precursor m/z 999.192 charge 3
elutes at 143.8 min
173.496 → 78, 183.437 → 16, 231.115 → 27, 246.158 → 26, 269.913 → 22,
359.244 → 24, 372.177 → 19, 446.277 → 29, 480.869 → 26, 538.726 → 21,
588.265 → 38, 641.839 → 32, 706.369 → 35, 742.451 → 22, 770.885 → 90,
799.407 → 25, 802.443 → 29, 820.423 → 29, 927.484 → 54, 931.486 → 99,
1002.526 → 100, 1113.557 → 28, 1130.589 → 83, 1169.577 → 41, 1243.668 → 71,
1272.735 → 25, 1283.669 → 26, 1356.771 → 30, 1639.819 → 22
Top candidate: K(cm)LEEQLQGGQIEEVILQAENELSLAR (favoured, 70%)
Observed mass: 2994.554 Da
Labelled peaks:
m/z 246.158: y2 +AR
m/z 359.244: y3 +L
m/z 446.277: y4 +S
m/z 802.443: y7 +NEL
m/z 931.486: y8 +E
m/z 1002.526: y9 +A
m/z 1130.589: y10 +Q
m/z 1243.668: y11 +L
m/z 1356.771: y12 +I
m/z 799.407: b6
m/z 927.484: b7 +Q
m/z 1169.577: b10 +GGQ
m/z 641.839: b11(2+) +I
m/z 706.369: b12(2+) +E
m/z 770.885: b13(2+) +E
m/z 1639.819: b14 +V
m/z 820.423: b14(2+)
m/z 1113.557: y10-NH3
m/z 372.177: internal LEE

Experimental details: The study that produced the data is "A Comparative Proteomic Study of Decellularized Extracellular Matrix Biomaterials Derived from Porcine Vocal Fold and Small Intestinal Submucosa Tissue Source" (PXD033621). Organism: Sus scrofa. Sample conditions: material: vocal fold; treatment: decellularized. The protein sample was treated with trypsin for digestion. The mass spectrometer used for acquisition was Orbitrap Fusion.